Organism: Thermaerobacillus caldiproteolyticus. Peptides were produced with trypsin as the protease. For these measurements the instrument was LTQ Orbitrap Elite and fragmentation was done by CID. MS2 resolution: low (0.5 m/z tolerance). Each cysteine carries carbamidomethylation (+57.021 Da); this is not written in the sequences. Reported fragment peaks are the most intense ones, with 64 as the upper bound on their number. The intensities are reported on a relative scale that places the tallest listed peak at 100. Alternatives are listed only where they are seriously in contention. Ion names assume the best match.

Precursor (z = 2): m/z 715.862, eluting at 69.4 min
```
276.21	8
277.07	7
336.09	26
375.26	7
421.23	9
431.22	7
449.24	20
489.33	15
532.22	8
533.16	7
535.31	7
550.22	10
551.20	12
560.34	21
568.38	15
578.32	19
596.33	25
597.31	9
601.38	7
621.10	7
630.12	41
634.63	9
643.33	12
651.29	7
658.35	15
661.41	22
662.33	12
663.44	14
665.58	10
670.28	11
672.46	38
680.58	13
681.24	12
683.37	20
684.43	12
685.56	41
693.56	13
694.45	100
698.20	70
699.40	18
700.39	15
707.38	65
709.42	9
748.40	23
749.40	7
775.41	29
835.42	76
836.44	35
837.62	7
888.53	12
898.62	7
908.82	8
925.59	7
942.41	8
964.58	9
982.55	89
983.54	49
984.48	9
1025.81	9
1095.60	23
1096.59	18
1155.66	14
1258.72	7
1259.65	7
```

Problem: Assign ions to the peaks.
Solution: 276.21 -> y(2)+ | 336.09 -> b(3)+ | 375.26 -> y(3)+ | 421.23 -> a(4)+ | 431.22 -> b(4)-H2O+ | 449.24 -> b(4)+ | 489.33 -> y(4)+ | 560.34 -> y(5)+ | 568.38 -> a(5)+ | 578.32 -> b(5)-H2O+ | 596.33 -> b(5)+ | 597.31 -> b(5)+ iso1 | 630.12 -> y(11)++ | 643.33 -> y(6)-H2O+ | 661.41 -> y(6)+ | 662.33 -> y(6)+ iso1 | 665.58 -> y(12)++ | 683.37 -> b(6)+ | 748.40 -> y(7)+ | 749.40 -> y(7)+ iso1 | 835.42 -> y(8)+ | 836.44 -> y(8)+ iso1 | 942.41 -> b(9)+ | 982.55 -> y(9)+ | 983.54 -> y(9)+ iso1 | 1095.60 -> y(10)+ | 1096.59 -> y(10)+ iso1 | 1155.66 -> b(11)+ | 1258.72 -> y(11)+ | 1259.65 -> y(11)+ iso1

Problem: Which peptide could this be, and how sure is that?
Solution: TAYLFSSTANVEK
Probability correct: 0.99

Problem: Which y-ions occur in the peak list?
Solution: y2, y3, y4, y5, y6, y7, y8, y9, y10, y11 and y12.

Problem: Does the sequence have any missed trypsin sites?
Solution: No, none.

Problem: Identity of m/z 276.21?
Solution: Ion y(2)+ is the peak at m/z 276.21: the last 2 residues (EK), charge 1+.